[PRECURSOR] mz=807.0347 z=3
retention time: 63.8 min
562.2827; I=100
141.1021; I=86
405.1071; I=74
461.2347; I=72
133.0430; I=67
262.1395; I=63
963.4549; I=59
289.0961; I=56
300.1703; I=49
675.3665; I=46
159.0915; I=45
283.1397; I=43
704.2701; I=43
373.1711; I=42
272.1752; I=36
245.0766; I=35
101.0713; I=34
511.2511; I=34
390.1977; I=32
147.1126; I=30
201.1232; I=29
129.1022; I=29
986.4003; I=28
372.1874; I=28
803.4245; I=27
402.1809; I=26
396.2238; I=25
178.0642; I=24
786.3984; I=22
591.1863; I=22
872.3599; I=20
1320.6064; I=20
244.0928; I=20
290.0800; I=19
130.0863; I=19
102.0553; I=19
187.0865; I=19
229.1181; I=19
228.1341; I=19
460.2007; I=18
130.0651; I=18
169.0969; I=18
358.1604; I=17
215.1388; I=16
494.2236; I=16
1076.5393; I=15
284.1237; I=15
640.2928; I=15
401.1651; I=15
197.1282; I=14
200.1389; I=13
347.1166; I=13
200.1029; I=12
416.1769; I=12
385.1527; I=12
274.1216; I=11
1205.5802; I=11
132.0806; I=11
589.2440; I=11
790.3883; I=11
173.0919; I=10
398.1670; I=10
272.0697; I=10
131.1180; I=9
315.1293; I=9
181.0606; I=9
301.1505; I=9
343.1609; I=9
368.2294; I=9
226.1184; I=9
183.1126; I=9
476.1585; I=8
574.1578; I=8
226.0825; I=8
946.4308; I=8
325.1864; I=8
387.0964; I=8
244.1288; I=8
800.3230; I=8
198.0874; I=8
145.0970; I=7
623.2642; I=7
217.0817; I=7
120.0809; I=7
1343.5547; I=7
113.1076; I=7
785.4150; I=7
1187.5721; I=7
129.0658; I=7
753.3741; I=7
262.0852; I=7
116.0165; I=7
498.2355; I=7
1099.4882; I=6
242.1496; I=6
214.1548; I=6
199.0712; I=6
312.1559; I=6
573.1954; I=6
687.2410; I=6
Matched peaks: [(562.28, "y5"), (141.10, "internal PA-CO"), (405.11, "internal C(cam)ED"), (461.23, "y4"), (133.04, "imm C(cam)"), (262.14, "y2"), (963.45, "y8"), (289.10, "internal C(cam)Q"), (300.17, "b2"), (675.37, "y6"), (159.09, "imm W"), (283.14, "internal PAN"), (704.27, "b5"), (373.17, "y3-NH3"), (272.18, "a2"), (245.08, "internal ED"), (101.07, "imm Q"), (511.25, "internal PANLD"), (390.20, "y3"), (147.11, "y1"), (201.12, "internal LD-CO"), (129.10, "y1-H2O"), (986.40, "b8"), (372.19, "y3-H2O"), (803.42, "y7"), (402.18, "internal LC(cam)Q"), (396.22, "internal PANL"), (786.40, "y7-NH3"), (591.19, "internal WC(cam)ED"), (872.36, "b7"), (1320.61, "y11"), (244.09, "internal QD"), (290.08, "internal C(cam)E"), (130.09, "y1-NH3"), (102.06, "imm E"), (187.09, "y3-NH3^2"), (229.12, "internal LD"), (228.13, "internal NL"), (460.20, "b3"), (169.10, "internal PA"), (358.16, "internal LDE"), (215.14, "internal IT"), (1076.54, "y9"), (284.12, "internal DPA"), (640.29, "internal PANLDE"), (197.13, "internal IT-H2O"), (200.14, "internal NL-CO"), (347.12, "internal WC(cam)"), (200.10, "internal AQ"), (416.18, "internal TAQD"), (274.12, "internal LC(cam)"), (1205.58, "y10"), (589.24, "b4"), (173.09, "internal TA"), (398.17, "internal DPAN"), (272.07, "internal C(cam)E-H2O"), (315.13, "internal AQD"), (301.15, "internal TAQ"), (343.16, "internal NLD"), (476.16, "internal WC(cam)E"), (946.43, "y8-NH3"), (387.10, "internal C(cam)ED-H2O"), (244.13, "y2-H2O"), (145.10, "internal TA-CO"), (217.08, "internal ED-CO"), (1343.55, "b11"), (785.42, "y7-H2O"), (1187.57, "y10-H2O"), (262.09, "internal C(cam)E-CO"), (1099.49, "b9"), (242.15, "internal QI"), (214.15, "internal QI-CO")]
Leading candidate: IWC(cam)EDPANLDELC(cam)QITAQDK
P(correct): 0.99
Runners-up: n/a
Modifications: carbamidomethylation on C3 and carbamidomethylation on C13 | Elemental formula: C102H159N27O37S2 | Calculated monoisotopic mass: 2418.0832 Da | Precursor error: -0.4 ppm | Explained intensity: 87% | Backbone bonds with an ion: 17 of 19 | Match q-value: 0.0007 | From protein: Nitrate/nitrite binding protein NrtA (nrtA, P38043) | Taxon: Synechococcus elongatus | Cleavage: one end was not made by the enzyme | Stretches of unproven order: I1-W2, P6-A7

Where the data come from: Sample from Synechococcus elongatus PCC 7942 = FACHB-805. The study examines how thylakoid membranes and photosynthetic complexes are formed in the cyanobacterium Synechococcus elongatus PCC 7942. Thylakoid biogenesis was modulated by light: cultures were grown 14 days under growth light or high light, then the high-light culture was moved to low light for 5 days. Thylakoid membrane proteomes were compared across these stages by label-free quantification. Conditions of this sample: strain: PCC 7942; material: isolated thylakoid membranes; genotype: wild type; medium: BG11; treatment: growth light (40 µmol photons m-2 s-1); time: 14 days. The protease here was trypsin. The data come from Q Exactive.